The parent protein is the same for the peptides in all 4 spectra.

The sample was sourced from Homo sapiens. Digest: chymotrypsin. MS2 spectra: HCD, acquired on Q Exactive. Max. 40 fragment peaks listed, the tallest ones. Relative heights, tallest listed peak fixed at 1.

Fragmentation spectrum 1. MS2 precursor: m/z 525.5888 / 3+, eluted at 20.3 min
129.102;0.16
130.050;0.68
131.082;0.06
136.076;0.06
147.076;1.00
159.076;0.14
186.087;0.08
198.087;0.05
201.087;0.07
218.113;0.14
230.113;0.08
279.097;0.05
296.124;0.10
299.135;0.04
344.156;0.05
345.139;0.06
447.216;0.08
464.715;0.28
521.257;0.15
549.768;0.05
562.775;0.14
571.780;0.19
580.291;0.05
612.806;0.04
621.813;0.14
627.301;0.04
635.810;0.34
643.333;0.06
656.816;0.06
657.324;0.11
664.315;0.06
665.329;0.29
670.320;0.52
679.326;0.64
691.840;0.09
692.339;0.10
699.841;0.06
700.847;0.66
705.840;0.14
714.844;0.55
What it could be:
1. DRQQREDITQSAQ | 0.99
What each peak is: 130.050 -> y1-17, 131.082 -> int. SA-28, 147.076 -> y1, 159.076 -> int. SA, 201.087 -> y2-17, 218.113 -> y2, 230.113 -> int. TQ, 464.715 -> b7^2, 521.257 -> b8^2, 562.775 -> b9-18^2, 571.780 -> b9^2, 627.301 -> b10-17^2, 635.810 -> b10^2, 670.320 -> b11-18^2, 679.326 -> b11^2, 705.840 -> b12-18^2, 714.844 -> b12^2

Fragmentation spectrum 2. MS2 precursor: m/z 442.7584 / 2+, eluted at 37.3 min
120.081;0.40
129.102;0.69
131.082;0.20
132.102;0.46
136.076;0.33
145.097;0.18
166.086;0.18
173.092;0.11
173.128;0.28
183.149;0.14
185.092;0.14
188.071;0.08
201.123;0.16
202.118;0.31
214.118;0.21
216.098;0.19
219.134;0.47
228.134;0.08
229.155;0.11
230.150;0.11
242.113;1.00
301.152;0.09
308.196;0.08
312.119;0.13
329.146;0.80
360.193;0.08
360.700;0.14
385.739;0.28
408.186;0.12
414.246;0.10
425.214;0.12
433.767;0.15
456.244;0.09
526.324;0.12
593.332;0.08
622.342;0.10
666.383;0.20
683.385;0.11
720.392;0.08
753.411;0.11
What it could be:
1. TKEPPLSL | 0.99
What each peak is: 132.102 -> y1, 201.123 -> y2-18, 219.134 -> y2, 230.150 -> b2, 456.244 -> b4, 526.324 -> y5, 666.383 -> b6, 753.411 -> b7

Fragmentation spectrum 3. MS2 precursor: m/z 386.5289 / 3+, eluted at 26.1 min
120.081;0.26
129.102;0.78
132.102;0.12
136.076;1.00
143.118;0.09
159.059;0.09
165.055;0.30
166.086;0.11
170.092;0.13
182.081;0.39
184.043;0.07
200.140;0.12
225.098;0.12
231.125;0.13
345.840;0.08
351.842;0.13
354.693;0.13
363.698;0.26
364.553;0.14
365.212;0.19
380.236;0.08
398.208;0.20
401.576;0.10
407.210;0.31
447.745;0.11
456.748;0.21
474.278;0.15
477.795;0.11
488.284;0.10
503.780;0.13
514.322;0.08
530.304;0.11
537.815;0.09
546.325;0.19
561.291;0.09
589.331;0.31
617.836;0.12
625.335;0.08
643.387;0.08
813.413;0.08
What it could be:
1. NMVSHTERAL | 0.99
What each peak is: 132.102 -> y1, 354.693 -> y6-18^2, 363.698 -> y6^2, 398.208 -> y7-18^2, 407.210 -> y7^2, 447.745 -> y8-18^2, 456.748 -> y8^2, 488.284 -> y4, 589.331 -> y5, 813.413 -> y7

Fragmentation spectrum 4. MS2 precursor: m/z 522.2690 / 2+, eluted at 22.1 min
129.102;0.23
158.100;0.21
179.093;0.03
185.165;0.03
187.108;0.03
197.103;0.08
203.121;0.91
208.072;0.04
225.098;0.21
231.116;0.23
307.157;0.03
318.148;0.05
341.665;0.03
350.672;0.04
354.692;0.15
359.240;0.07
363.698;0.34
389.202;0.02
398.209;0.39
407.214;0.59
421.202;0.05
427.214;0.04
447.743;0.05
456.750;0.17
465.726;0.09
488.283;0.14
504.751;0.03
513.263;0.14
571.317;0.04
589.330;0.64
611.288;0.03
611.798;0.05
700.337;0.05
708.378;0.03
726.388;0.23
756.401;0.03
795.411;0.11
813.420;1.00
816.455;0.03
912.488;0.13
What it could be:
1. MVSHTERAL | 0.99
What each peak is: 187.108 -> int. VS, 197.103 -> int. SH-28, 203.121 -> a2, 225.098 -> int. SH, 231.116 -> b2, 318.148 -> b3, 354.692 -> y6-18^2, 359.240 -> y3, 363.698 -> y6^2, 398.209 -> y7-18^2, 407.214 -> y7^2, 421.202 -> b7^2, 447.743 -> y8-18^2, 456.750 -> y8^2, 488.283 -> y4, 513.263 -> precursor-18^2, 571.317 -> y5-18, 589.330 -> y5, 708.378 -> y6-18, 726.388 -> y6, 795.411 -> y7-18, 813.420 -> y7, 912.488 -> y8

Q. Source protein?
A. Interleukin enhancer-binding factor 3 (ILF3, Q12906).

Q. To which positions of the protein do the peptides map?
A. NMVSHTERAL (33-42), MVSHTERAL (34-42), TKEPPLSL (160-167), DRQQREDITQSAQ (307-319).

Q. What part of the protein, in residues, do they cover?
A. 31 of its 894 residues (3%).